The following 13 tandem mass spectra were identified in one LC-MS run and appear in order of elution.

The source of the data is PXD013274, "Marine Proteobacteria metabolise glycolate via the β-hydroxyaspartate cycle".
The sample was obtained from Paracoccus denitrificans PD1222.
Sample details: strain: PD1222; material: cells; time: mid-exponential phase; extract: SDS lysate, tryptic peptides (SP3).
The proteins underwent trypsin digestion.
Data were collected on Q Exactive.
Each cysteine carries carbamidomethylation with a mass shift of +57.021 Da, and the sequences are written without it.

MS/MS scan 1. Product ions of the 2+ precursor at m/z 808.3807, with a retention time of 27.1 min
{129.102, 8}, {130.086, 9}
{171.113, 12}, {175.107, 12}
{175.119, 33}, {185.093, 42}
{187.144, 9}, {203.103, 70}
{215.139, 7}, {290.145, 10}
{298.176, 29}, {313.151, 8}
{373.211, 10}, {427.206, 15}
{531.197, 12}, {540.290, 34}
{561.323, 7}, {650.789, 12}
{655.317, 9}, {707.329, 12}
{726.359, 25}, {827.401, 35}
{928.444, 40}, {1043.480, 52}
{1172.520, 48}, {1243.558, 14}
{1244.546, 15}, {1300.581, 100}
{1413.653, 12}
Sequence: TTIGAEDTTADLHDR
How sure: very high
Could also be: nothing close
Identified fragments: 171.113: internal IG | 175.107: a2 | 175.119: y1 | 185.093: b2-H2O | 187.144: internal TI-CO | 203.103: b2 | 215.139: internal TI | 290.145: y2 | 298.176: b3-H2O | 373.211: b4 | 427.206: y3 | 540.290: y4 | 650.789: y12++ | 655.317: y5 | 707.329: y13++ | 726.359: y6 | 827.401: y7 | 928.444: y8 | 1043.480: y9 | 1172.520: y10 | 1243.558: y11 | 1300.581: y12 | 1413.653: y13

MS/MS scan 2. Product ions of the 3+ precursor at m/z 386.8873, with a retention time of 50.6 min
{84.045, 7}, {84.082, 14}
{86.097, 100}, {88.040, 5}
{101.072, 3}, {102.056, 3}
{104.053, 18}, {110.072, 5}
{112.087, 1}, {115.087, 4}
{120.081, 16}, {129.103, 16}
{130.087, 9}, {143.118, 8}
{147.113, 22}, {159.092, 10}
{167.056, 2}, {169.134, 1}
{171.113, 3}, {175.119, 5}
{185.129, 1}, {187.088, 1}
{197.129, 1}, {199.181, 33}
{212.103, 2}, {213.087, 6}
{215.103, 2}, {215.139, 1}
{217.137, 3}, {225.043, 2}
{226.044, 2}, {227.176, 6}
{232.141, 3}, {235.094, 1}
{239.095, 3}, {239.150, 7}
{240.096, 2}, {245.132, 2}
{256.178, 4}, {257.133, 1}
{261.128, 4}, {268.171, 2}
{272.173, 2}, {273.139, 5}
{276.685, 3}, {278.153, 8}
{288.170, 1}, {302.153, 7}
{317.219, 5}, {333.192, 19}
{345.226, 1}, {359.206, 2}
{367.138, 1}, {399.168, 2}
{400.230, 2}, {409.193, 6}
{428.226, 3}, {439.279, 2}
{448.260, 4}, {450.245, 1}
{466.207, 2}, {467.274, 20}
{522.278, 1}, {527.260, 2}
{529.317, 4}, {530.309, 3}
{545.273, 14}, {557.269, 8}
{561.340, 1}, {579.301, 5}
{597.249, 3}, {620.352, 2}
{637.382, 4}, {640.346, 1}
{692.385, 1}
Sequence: VRPNLGLMMK
How sure: very high
Could also be: nothing close
Identified fragments: 84.082: immonium K-NH3 | 86.097: immonium L/I | 104.053: immonium M | 112.087: immonium R-NH3 | 129.103: y1-H2O | 130.087: y1-NH3 | 143.118: internal LG-CO | 147.113: y1 | 171.113: internal LG | 212.103: internal PN | 217.137: internal LM-CO | 239.150: b2-NH3 | 245.132: internal LM | 256.178: b2 | 261.128: y2-NH3 | 278.153: y2 | 302.153: internal GLM | 409.193: y3 | 439.279: a4 | 450.245: b4-NH3 | 467.274: b4 | 522.278: y4 | 579.301: y5 | 620.352: b6-NH3 | 637.382: b6 | 692.385: y6

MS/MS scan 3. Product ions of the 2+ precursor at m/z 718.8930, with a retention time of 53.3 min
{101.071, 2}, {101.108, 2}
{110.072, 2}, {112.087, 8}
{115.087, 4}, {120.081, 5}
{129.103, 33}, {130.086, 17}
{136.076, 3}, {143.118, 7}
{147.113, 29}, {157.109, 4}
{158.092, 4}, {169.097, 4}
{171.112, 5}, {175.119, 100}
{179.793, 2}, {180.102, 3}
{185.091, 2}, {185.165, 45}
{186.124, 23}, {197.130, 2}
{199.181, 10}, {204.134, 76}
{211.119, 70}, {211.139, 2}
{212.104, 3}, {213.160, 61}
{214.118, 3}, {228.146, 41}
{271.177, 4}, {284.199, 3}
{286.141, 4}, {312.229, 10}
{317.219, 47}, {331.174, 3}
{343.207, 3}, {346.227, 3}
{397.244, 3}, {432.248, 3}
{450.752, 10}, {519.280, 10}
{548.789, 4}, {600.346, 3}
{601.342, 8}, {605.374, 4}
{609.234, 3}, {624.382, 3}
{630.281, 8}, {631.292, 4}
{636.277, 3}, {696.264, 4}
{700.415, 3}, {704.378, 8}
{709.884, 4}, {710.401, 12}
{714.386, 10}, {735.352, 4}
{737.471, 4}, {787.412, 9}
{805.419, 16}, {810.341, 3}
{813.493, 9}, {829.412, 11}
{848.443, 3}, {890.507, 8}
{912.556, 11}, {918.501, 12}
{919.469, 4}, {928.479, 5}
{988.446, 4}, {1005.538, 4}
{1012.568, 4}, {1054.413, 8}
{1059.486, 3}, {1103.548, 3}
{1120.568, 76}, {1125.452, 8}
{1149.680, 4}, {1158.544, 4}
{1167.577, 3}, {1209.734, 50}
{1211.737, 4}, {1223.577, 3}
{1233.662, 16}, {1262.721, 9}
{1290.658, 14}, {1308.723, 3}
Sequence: RITTTMTLSDLGK
How sure: very high
Could also be: nothing close
Identified fragments: 101.108: immonium K | 112.087: immonium R-NH3 | 129.103: y1-H2O | 130.086: y1-NH3 | 147.113: y1 | 186.124: y2-H2O | 204.134: y2 | 286.141: internal DLG | 317.219: y3 | 432.248: y4 | 450.752: b8-H2O++ | 519.280: y5 | 704.378: b6 | 709.884: precursor-H2O++ | 787.412: b7-H2O | 805.419: b7 | 918.501: b8 | 1005.538: b9 | 1103.548: b10-NH3 | 1120.568: b10 | 1167.577: y11 | 1233.662: b11 | 1290.658: b12

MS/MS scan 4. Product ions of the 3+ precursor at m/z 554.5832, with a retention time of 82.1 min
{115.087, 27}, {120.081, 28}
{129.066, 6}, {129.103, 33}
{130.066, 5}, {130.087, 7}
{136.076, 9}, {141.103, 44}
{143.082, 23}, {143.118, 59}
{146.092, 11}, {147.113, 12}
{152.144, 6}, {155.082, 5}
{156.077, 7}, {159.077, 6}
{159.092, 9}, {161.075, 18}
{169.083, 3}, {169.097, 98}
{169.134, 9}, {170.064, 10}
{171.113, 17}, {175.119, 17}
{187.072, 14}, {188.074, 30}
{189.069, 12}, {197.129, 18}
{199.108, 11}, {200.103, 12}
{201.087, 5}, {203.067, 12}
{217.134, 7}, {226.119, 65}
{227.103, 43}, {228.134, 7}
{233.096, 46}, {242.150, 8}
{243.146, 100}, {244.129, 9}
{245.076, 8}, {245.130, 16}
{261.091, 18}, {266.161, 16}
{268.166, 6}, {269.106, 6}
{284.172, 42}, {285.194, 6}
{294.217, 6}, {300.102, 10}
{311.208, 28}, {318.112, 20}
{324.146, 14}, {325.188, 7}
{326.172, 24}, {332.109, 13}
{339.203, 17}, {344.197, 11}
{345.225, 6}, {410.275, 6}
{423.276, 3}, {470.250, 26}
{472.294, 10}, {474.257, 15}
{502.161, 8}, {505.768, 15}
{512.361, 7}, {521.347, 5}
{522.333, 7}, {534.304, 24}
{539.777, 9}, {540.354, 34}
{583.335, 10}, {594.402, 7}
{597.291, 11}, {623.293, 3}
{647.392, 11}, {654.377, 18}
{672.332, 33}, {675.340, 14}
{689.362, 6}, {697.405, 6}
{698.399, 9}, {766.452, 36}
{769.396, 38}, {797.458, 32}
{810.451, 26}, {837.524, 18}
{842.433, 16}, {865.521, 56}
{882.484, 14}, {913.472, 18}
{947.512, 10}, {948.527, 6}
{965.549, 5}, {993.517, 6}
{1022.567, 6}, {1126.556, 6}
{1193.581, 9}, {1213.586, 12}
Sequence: MEGMSDEIDALWHK
How sure: very high
Could also be: nothing close
Identified fragments: 129.103: y1-H2O | 130.087: y1-NH3 | 147.113: y1 | 159.092: immonium W | 233.096: a2 | 261.091: b2 | 266.161: y2-H2O | 284.172: y2 | 300.102: b3-H2O | 318.112: b3 | 470.250: y3 | 583.335: y4 | 654.377: y5 | 769.396: y6 | 882.484: y7 | 993.517: y8-H2O | 1126.556: y9 | 1213.586: y10

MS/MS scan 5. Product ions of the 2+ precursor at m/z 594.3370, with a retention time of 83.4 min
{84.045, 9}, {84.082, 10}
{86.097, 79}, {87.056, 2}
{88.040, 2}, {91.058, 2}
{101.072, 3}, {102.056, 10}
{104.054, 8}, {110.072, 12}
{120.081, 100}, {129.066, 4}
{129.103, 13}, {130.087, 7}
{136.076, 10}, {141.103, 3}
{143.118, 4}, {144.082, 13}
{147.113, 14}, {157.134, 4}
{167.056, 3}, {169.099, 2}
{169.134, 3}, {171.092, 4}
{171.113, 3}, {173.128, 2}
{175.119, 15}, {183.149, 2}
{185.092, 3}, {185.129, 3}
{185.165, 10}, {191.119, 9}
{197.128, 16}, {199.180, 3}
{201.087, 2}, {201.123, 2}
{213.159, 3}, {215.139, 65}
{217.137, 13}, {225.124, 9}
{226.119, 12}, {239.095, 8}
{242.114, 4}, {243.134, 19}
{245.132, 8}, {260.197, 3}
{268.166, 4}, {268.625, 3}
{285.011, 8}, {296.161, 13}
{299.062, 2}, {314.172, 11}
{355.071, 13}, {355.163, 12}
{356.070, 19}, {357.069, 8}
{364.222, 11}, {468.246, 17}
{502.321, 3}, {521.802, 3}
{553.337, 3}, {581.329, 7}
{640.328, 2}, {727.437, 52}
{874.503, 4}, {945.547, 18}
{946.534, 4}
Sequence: EIAFPQELIK
How sure: very high
Could also be: nothing close
Identified fragments: 84.045: immonium E-H2O | 84.082: immonium K-NH3 | 86.097: immonium L/I | 101.072: immonium Q | 102.056: a1 | 120.081: immonium F | 129.103: y1-H2O | 130.087: y1-NH3 | 147.113: y1 | 157.134: internal IA-CO | 185.129: internal IA | 215.139: a2 | 225.124: b2-H2O | 226.119: internal PQ | 243.134: b2 | 260.197: y2 | 296.161: b3-H2O | 314.172: b3 | 355.163: internal PQE | 364.222: y6++ | 468.246: internal PQEL | 502.321: y4 | 581.329: internal PQELI | 727.437: y6 | 874.503: y7 | 945.547: y8

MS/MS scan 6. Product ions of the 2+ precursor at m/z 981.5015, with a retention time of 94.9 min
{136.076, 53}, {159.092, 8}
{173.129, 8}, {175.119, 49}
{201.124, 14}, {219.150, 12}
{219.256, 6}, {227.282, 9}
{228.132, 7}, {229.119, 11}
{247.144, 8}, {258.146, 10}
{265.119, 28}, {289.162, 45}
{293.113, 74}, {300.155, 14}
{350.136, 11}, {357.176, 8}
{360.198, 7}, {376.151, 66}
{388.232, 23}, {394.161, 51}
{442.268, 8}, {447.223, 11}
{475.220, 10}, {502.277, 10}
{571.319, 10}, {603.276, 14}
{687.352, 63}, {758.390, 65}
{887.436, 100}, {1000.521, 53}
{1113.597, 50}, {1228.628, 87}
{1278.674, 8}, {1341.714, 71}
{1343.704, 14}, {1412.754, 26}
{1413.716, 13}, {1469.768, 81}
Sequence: YETVGALDLLEAGQNVGGR
How sure: very high
Could also be: nothing close
Identified fragments: 136.076: immonium Y | 173.129: internal TV-CO | 175.119: y1 | 201.124: internal TV | 228.132: internal VGA | 229.119: internal LD | 258.146: internal TVG | 265.119: a2 | 289.162: y3 | 293.113: b2 | 300.155: internal ALD | 357.176: internal GALD | 376.151: b3-H2O | 388.232: y4 | 394.161: b3 | 475.220: b4-H2O | 502.277: y5 | 603.276: b6-H2O | 687.352: y7 | 758.390: y8 | 887.436: y9 | 1000.521: y10 | 1113.597: y11 | 1228.628: y12 | 1341.714: y13 | 1412.754: y14 | 1469.768: y15

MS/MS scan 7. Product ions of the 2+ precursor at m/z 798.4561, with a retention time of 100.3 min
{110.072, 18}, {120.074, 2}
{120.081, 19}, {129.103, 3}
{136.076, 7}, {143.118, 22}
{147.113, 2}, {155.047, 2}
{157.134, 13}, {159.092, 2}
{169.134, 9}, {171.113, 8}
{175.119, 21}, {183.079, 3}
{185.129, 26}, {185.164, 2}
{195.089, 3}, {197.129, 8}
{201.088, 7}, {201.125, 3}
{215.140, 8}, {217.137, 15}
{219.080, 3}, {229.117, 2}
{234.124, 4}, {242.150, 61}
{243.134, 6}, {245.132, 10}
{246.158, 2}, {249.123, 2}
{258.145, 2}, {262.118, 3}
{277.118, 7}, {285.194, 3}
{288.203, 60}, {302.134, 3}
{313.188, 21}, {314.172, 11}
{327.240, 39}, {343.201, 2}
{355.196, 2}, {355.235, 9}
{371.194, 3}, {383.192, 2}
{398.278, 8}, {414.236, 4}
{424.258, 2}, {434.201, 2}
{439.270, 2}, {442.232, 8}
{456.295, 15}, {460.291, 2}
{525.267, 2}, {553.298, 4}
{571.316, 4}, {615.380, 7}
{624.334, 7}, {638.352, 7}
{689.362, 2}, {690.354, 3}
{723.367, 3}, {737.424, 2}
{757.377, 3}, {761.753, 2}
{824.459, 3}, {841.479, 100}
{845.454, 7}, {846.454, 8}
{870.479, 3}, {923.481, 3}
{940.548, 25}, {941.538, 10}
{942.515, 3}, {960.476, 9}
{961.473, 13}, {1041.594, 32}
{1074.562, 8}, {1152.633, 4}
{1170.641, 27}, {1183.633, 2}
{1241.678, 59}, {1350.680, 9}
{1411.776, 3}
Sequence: LAGIAETVPEIVDIR
How sure: very high
Could also be: nothing close
Identified fragments: 143.118: internal GI-CO | 157.134: a2 | 169.134: internal VP-CO | 171.113: internal GI | 175.119: y1 | 183.079: internal AE-H2O | 185.129: b2 | 197.129: internal VP | 201.088: internal AE | 201.125: internal TV | 215.140: internal EI-CO | 229.117: internal DI | 242.150: b3 | 243.134: internal EI | 288.203: y2 | 302.134: internal AET | 313.188: internal AGIA | 314.172: internal IAE | 327.240: a4 | 355.235: b4 | 371.194: internal GIAE | 615.380: y5 | 638.352: b7-H2O | 737.424: b8-H2O | 824.459: y7-NH3 | 841.479: y7 | 940.548: y8 | 1041.594: y9 | 1152.633: y10-H2O | 1170.641: y10 | 1241.678: y11 | 1411.776: y13

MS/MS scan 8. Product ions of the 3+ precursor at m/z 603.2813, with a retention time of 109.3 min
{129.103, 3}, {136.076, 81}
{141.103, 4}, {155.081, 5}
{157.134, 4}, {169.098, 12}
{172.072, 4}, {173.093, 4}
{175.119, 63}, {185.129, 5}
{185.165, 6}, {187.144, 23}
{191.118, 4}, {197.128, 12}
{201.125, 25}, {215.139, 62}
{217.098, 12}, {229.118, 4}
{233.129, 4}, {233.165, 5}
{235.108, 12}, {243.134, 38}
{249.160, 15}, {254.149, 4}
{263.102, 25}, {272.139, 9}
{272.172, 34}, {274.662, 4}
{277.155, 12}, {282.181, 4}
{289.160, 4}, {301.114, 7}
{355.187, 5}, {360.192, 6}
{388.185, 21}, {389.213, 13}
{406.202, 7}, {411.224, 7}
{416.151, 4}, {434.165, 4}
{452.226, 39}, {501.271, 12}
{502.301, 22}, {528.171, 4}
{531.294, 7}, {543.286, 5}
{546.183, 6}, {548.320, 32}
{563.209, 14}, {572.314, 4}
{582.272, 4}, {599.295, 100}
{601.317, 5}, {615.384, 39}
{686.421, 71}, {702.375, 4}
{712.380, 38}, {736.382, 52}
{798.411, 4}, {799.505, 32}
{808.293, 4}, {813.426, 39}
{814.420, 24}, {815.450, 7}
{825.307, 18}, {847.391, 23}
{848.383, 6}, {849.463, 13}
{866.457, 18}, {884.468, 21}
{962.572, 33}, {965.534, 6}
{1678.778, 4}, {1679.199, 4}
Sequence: FDNGEFDVATLFYNR
How sure: very high
Could also be: nothing close
Identified fragments: 136.076: immonium Y | 175.119: y1 | 235.108: a2 | 263.102: b2 | 272.139: y2-NH3 | 289.160: y2 | 301.114: internal NGE | 434.165: b4 | 452.226: y3 | 546.183: b5-NH3 | 563.209: b5 | 582.272: y4-NH3 | 599.295: y4 | 712.380: y5 | 813.426: y6 | 825.307: b7 | 866.457: y7-H2O | 884.468: y7
Further peaks fit a co-eluting peptide: ELYLALLVDR [z=2] - 243.134: b2 | 389.213: y3 | 502.301: y4 | 615.384: y5 | 686.421: y6 | 799.505: y7 | 962.572: y8

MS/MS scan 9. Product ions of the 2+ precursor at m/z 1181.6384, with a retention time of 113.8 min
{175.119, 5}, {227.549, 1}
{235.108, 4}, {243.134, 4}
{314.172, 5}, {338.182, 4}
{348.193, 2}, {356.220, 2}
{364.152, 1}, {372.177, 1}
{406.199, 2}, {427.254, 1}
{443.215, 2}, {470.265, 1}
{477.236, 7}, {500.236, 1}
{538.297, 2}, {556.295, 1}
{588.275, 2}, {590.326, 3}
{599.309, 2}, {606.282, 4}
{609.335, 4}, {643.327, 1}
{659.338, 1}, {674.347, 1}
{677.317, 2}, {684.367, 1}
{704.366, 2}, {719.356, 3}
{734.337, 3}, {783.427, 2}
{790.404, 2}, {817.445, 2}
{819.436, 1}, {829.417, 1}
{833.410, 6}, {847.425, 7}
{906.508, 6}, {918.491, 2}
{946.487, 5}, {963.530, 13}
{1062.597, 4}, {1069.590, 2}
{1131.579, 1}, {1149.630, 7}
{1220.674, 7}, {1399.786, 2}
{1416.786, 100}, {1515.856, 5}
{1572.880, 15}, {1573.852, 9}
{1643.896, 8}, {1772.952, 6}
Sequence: YAIELEAGVPVASVGPSIASIYR
How sure: very high
Could also be: nothing close
Identified fragments: 175.119: y1 | 235.108: b2 | 243.134: internal IE | 314.172: internal AIE | 338.182: y2 | 348.193: b3 | 356.220: internal IEL | 372.177: internal ELE | 427.254: internal AIEL | 443.215: internal ELEA | 477.236: b4 | 538.297: y4 | 590.326: b5 | 609.335: y5 | 719.356: b6 | 790.404: b7 | 829.417: b8-H2O | 847.425: b8 | 906.508: y8 | 918.491: a9 | 946.487: b9 | 963.530: y9 | 1062.597: y10 | 1149.630: y11 | 1220.674: y12 | 1416.786: y14 | 1515.856: y15 | 1572.880: y16 | 1643.896: y17 | 1772.952: y18

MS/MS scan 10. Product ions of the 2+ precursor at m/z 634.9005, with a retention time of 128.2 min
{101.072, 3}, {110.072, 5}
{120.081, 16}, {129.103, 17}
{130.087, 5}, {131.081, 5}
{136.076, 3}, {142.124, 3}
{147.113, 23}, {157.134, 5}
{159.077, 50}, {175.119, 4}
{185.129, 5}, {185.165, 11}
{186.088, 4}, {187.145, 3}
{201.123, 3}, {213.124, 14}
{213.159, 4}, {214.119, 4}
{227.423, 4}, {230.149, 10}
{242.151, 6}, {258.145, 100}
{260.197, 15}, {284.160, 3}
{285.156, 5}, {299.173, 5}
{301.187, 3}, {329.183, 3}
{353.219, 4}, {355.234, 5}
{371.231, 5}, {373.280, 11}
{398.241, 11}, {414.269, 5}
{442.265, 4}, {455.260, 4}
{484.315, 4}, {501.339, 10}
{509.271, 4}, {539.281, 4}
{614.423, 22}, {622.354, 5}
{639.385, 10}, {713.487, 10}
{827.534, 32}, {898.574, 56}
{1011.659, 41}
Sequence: TGVLANVLQLLK
How sure: very high
Could also be: nothing close
Identified fragments: 101.072: immonium Q | 129.103: y1-H2O | 130.087: y1-NH3 | 131.081: a2 | 147.113: y1 | 157.134: internal LA-CO | 159.077: b2 | 185.129: internal LA | 185.165: internal VL-CO | 186.088: internal AN | 213.159: internal VL | 214.119: internal NV | 230.149: a3 | 242.151: internal LQ | 258.145: b3 | 260.197: y2 | 285.156: internal ANV | 299.173: internal LAN | 353.219: b4-H2O | 355.234: internal LQL | 371.231: b4 | 373.280: y3 | 398.241: internal VLAN | 414.269: y7++ | 442.265: b5 | 455.260: internal NVLQ | 484.315: y4-NH3 | 501.339: y4 | 539.281: b6-NH3 | 614.423: y5 | 713.487: y6 | 827.534: y7 | 898.574: y8 | 1011.659: y9

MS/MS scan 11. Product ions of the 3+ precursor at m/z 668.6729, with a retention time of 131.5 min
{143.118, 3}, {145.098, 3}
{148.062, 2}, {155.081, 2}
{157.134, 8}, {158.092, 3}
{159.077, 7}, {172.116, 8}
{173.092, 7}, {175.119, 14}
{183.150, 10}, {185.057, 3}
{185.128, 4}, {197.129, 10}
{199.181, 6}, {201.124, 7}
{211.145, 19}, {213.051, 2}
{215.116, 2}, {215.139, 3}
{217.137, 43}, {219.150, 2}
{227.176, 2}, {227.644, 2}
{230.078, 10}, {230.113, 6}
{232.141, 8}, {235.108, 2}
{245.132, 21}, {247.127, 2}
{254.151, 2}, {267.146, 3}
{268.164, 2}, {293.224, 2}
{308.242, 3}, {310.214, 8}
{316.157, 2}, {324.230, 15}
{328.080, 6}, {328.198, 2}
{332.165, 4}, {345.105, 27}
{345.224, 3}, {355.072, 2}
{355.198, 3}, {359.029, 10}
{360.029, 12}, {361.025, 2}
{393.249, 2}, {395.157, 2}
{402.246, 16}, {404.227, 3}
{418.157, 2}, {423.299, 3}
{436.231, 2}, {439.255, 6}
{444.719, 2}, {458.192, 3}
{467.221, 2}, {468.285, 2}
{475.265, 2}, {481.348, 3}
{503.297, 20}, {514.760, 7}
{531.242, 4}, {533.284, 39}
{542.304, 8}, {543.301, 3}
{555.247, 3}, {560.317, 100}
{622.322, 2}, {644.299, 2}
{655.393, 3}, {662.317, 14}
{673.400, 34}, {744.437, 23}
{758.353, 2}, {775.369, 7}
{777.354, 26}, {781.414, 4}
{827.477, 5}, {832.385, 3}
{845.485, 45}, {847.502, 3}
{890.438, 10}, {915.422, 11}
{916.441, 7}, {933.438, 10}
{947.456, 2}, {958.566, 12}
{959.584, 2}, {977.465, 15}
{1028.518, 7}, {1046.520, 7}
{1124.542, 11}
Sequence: DNDLPIIVFSLDEPGGFR
How sure: very high
Could also be: nothing close
Identified fragments: 158.092: y1-NH3 | 175.119: y1 | 213.051: b2-NH3 | 230.078: b2 | 267.146: y5++ | 324.230: internal LPI | 328.080: b3-NH3 | 345.105: b3 | 423.299: internal PIIV | 436.231: y4 | 439.255: internal DLPI | 458.192: b4 | 533.284: y5 | 555.247: b5 | 777.354: y7 | 781.414: b7 | 890.438: y8 | 977.465: y9 | 1124.542: y10
Further peaks fit a co-eluting peptide: MLSSDQIGTLITALGTGIGR [z=3] - 232.141: y2 | 245.132: b2 | 332.165: b3 | 345.224: y3 | 402.246: y4 | 503.297: y5 | 560.317: y6 | 673.400: y7 | 744.437: y8 | 775.369: b7 | 832.385: b8 | 845.485: y9 | 933.438: b9 | 958.566: y10 | 1046.520: b10

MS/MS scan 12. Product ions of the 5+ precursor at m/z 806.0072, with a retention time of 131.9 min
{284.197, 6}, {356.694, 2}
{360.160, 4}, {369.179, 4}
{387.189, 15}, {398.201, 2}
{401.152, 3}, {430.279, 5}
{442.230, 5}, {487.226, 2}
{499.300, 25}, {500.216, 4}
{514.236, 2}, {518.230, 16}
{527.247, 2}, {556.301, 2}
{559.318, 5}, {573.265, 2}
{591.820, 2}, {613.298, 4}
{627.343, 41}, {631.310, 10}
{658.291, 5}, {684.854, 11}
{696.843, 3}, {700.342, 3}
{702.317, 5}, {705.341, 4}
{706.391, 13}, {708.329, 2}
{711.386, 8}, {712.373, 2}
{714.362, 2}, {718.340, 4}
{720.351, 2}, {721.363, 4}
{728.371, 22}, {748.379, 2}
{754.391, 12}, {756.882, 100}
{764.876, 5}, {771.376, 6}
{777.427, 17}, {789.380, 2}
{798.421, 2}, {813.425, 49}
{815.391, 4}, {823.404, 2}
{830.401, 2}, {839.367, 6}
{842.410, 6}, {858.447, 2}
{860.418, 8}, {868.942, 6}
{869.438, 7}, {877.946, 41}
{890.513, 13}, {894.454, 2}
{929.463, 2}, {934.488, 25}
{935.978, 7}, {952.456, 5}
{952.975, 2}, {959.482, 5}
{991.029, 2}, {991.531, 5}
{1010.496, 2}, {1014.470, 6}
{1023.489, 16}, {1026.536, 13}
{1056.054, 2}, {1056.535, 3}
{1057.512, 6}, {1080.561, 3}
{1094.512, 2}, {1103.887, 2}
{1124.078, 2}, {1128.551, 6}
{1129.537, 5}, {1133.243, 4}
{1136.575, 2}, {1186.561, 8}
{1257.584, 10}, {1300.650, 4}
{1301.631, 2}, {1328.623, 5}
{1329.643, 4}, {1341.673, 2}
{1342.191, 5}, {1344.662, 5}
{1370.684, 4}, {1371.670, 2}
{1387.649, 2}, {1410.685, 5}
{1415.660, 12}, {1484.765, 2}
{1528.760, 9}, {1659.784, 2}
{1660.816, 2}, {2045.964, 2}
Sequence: SAVEMLSAAYALHPGFAEAEILELGSDARPAFPDNLPR
How sure: very high
Could also be: nothing close
Identified fragments: 360.160: internal VEM | 369.179: b4-H2O | 387.189: b4 | 499.300: y4 | 500.216: b5-H2O | 518.230: b5 | 573.265: internal PGFAEA | 591.820: y10++ | 613.298: b6-H2O | 627.343: y11++ | 631.310: b6 | 684.854: y12++ | 700.342: b7-H2O | 711.386: y6 | 718.340: b7 | 721.363: b14++ | 728.371: y13++ | 756.882: y14++ | 771.376: b8-H2O | 789.380: b8 | 813.425: y15++ | 823.404: b16++ | 842.410: b9-H2O | 858.447: y7 | 860.418: b9 | 868.942: y16-H2O++ | 869.438: y16-NH3++ | 877.946: y16++ | 934.488: y17++ | 991.029: y18++ | 1014.470: b20-H2O++ | 1023.489: b10 | 1026.536: y9 | 1094.512: b11 | 1136.575: b22++ | 1329.643: b26++ | 1341.673: y25++ | 1344.662: b13 | 2045.964: b20
Further peaks fit a co-eluting peptide: VALIDGAFHDVDSSVLAFEIAAR [z=3] - 284.197: b3 | 430.279: y4 | 559.318: y5 | 706.391: y6 | 777.427: y7 | 890.513: y8

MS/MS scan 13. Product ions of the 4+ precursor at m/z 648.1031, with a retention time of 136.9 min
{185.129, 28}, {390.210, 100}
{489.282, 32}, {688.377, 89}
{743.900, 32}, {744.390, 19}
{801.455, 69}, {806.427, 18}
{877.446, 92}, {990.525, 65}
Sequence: GLGSKESFAIIEELADKLGAAVGASR
How sure: high
Could also be: nothing close
Identified fragments: 185.129: internal AI | 390.210: y4 | 489.282: y5 | 688.377: y8 | 743.900: y15++ | 801.455: y9 | 877.446: b9 | 990.525: b10